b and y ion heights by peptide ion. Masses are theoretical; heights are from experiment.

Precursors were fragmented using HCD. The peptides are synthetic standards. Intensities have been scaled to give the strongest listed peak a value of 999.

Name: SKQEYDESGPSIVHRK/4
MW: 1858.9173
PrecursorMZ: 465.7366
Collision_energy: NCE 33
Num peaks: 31
147.113 193 y1
216.134 254 b2
220.640 30 y3(2+)
237.121 10 b4(2+)
270.174 64 y4(2+)
279.508 125 y7(3+)
298.515 49 y8(3+)
303.214 186 y2
318.653 29 b5(2+)
326.716 78 y5(2+)
327.526 20 y9(3+)
344.193 163 b3
370.232 179 y6(2+)
376.167 62 b6(2+)
418.759 839 y7(2+)
440.273 563 y3
447.269 884 y8(2+)
463.237 18 y12(3+)
473.235 410 b4
490.785 999 y9(2+)
539.341 779 y4
555.307 327 y10(2+)
612.820 313 y11(2+)
636.299 65 b5
652.425 244 y5
694.352 16 y12(2+)
739.457 289 y6
751.326 166 b6
836.510 109 y7
893.532 60 y8
980.564 36 y9

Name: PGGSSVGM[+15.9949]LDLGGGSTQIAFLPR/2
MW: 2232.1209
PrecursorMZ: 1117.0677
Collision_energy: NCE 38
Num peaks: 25
155.081 280 b2
175.119 316 y1
212.103 578 b3
272.172 925 y2
299.135 696 b4
385.256 406 y3
386.167 378 b5
485.235 110 b6
532.324 310 y4
542.257 88 b7
603.361 513 y5
689.292 64 b8
716.445 172 y6
802.376 55 b9
844.504 161 y7
917.403 136 b10
945.552 119 y8
1030.487 20 b11
1032.584 89 y9
1089.605 172 y10
1146.627 318 y11
1203.648 999 y12
1316.732 905 y13
1431.759 515 y14
1544.843 251 y15

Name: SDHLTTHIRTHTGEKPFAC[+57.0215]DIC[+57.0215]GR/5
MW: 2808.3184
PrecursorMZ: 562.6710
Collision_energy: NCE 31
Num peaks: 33
175.119 121 y1
203.066 63 b2
232.140 169 y2
253.131 65 y4(2+)
340.125 218 b3
390.660 87 y6(2+)
392.171 999 y3
396.685 32 b7(2+)
433.890 50 b11(3+)
453.209 78 b4
467.573 38 b12(3+)
505.255 468 y4
529.594 35 b14(3+)
548.239 95 y9(2+)
572.292 79 b15(3+)
612.287 72 y10(2+)
620.282 500 y5
650.331 83 b11(2+)
653.666 47 b17(3+)
655.305 50 b6
673.328 186 y17(3+)
677.345 155 b18(3+)
705.319 85 y12(2+)
729.366 86 b13(2+)
730.688 55 b19(3+)
752.697 39 y19(3+)
755.842 41 y13(2+)
769.031 162 b20(3+)
780.313 211 y6
786.379 90 y20(3+)
851.350 93 y7
905.448 34 b8
1095.471 90 y9

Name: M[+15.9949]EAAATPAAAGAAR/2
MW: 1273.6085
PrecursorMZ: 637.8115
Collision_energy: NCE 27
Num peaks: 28
175.119 13 y1
246.156 12 y2
277.085 416 b2
317.193 6 y3
342.693 25 y8(2+)
348.122 552 b3
374.215 42 y4
393.217 15 y9(2+)
419.159 304 b4
445.252 47 y5
490.197 154 b5
499.773 4 y12(2+)
516.289 39 y6
587.326 22 y7
591.244 160 b6
684.379 999 y8
688.297 2 b7
759.334 5 b8
785.426 438 y9
830.371 9 b9
856.464 458 y10
901.408 4 b10
927.501 422 y11
958.430 2 b11
998.538 262 y12
1029.467 2 b12
1100.504 2 b13
1127.580 20 y13

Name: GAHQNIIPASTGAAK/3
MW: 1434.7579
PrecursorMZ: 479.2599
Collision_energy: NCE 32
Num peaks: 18
129.066 8 b2
147.113 52 y1
218.150 31 y2
254.617 11 b5(2+)
266.125 72 b3
289.187 26 y3
311.159 59 b6(2+)
346.208 67 y4
351.693 241 y8(2+)
394.183 57 b4
447.256 61 y5
508.226 328 b5
534.288 161 y6
605.325 135 y7
621.310 649 b6
702.378 999 y8
734.394 51 b7
815.462 16 y9